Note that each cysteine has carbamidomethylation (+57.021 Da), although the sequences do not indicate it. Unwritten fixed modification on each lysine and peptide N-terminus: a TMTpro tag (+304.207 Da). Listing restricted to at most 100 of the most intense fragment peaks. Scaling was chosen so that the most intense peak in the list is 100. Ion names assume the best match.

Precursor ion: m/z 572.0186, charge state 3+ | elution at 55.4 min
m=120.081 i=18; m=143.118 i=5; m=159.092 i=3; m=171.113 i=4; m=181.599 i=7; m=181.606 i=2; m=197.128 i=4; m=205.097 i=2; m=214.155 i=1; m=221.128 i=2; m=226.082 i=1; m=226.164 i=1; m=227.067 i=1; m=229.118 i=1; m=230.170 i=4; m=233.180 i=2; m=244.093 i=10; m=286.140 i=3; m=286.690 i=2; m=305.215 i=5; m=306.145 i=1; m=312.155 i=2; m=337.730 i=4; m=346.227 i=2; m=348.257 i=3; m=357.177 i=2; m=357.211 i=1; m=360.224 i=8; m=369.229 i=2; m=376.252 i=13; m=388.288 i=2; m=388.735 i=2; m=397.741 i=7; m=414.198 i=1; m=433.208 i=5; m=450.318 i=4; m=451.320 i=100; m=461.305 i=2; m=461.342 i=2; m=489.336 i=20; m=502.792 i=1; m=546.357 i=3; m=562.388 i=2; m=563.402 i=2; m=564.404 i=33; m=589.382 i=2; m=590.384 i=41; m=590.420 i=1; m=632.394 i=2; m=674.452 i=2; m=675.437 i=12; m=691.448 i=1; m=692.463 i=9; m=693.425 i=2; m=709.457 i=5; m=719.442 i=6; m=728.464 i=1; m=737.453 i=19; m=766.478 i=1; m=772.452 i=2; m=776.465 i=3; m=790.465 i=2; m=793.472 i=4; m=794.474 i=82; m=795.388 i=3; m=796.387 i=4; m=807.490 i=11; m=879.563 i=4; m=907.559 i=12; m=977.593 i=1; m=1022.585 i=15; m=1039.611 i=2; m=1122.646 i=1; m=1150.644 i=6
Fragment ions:
m/z 120.081: imm. F
m/z 143.118: internal GL-CO
m/z 171.113: internal GL
m/z 205.097: internal FG
m/z 226.164: y1++
m/z 229.118: internal LD
m/z 244.093: internal DQ
m/z 286.140: internal GLD
m/z 305.215: intact tag
m/z 306.145: internal TFG
m/z 348.257: a1
m/z 357.177: internal LDQ
m/z 376.252: b1
m/z 414.198: internal GLDQ
m/z 433.208: internal FGLD
m/z 451.320: y1
m/z 461.342: a2
m/z 489.336: b2
m/z 562.388: a3
m/z 564.404: y2
m/z 590.384: b3
m/z 674.452: y3-H2O
m/z 675.437: y3-NH3
m/z 692.463: y3
m/z 709.457: a4
m/z 719.442: b4-H2O
m/z 737.453: b4
m/z 766.478: a5
m/z 776.465: b5-H2O
m/z 790.465: y4-NH3
m/z 794.474: b5
m/z 807.490: y4
m/z 879.563: a6
m/z 907.559: b6
m/z 977.593: y6
m/z 1022.585: b7
m/z 1122.646: a8
m/z 1150.644: b8
Rank 1: ALTFGLDQLK
Match probability: 0.70
Other contenders: ALTFGLDQIK, probability 0.25
These differ only by I and L, which have the same mass.
Observed mass: 1713.034 Da

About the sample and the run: The sample was sourced from Mus musculus. The sample: multiplex: pooled TMTpro-16plex channels of mixed experimental conditions. Digestion protease: trypsin. The instrument in this experiment was Orbitrap Eclipse; ions were fragmented by HCD.